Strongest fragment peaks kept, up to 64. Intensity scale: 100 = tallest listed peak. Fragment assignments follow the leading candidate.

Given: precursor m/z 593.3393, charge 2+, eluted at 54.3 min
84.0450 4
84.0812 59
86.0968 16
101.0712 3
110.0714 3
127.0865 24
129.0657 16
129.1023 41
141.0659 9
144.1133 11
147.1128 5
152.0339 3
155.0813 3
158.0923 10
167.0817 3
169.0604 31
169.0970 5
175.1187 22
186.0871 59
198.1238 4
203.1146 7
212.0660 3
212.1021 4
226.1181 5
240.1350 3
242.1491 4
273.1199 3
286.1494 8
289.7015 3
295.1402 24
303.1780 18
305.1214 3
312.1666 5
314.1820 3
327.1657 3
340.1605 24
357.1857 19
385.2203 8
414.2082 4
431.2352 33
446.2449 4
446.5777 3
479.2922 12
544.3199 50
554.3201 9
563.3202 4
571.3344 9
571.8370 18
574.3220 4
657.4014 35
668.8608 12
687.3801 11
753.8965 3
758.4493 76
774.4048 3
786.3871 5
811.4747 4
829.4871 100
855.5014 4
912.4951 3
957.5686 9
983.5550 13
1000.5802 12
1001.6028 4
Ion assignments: 175.1187 = y(1) +R | 303.1780 = y(2) +Q | 431.2352 = y(3) +Q | 544.3199 = y(4) +L | 657.4014 = y(5) +L | 758.4493 = y(6) +T | 829.4871 = y(7) +A | 957.5686 = y(8) +K | 479.2922 = y(8)(2+) | 357.1857 = b(3) +(carb)-GQK | 158.0923 = y(1)-NH3 | 286.1494 = y(2)-NH3 | 414.2082 = y(3)-NH3 | 811.4747 = y(7)-H2O | 212.0660 = b(2)-NH3 | 340.1605 = b(3)-NH3 | 242.1491 = internal-LQ | 84.0450 = immonium Q-NH3 | 84.0812 = immonium K-NH3 | 86.0968 = immonium L/I | 101.0712 = immonium Q
First choice: (carb)-GQKATLLQQR
Match probability: 0.90
Competing matches: GQK(carb)ATLLQQR (confidence 0.05)
PTMs: carbamylation on the N-terminus | Chemical formula: C49H88N18O16 | Theoretical neutral mass: 1184.6626 Da | Explained intensity: 56% | Stretches of unproven order: G1-Q2

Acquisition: The specimen is from Homo sapiens. Sample conditions: strain: LoVo. Enzymatic digestion was performed using trypsin. Fragmentation by HCD.